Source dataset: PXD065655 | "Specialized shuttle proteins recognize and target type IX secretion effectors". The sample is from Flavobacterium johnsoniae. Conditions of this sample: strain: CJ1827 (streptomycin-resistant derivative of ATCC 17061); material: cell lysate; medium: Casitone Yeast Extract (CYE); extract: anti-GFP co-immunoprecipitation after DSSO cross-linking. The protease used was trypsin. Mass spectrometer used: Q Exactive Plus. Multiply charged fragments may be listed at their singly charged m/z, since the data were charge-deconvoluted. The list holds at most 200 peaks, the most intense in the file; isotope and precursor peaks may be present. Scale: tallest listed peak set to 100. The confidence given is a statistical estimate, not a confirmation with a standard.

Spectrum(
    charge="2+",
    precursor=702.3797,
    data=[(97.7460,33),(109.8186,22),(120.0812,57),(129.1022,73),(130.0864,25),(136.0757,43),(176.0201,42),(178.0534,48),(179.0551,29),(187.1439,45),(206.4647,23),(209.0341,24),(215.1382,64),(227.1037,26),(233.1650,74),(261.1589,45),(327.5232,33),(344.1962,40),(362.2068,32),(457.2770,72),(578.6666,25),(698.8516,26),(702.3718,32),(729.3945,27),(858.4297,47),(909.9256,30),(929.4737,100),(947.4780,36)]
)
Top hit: FITLAEGTNPNVK
Confidence: confident, 99%
Molecular formula: C63H102N16O20
Matched intensity: 63%
Cleavages seen: 6 of 12
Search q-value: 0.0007
Peptide ends: one end was not made by the enzyme
Order not fixed by the main ion series: F1-I2, G7-N9, P10-K13
Fragment assignments:
457.2770	y4+
729.3945	y7+
858.4297	y8+
929.4737	y9+
261.1589	b2+
362.2068	b3+
947.4780	b9+
129.1022	y1-H2O+
130.0864	y1-NH3+
344.1962	b3-H2O+
233.1650	a2+
187.1439	internal IT-CO
215.1382	internal IT
120.0812	imm. F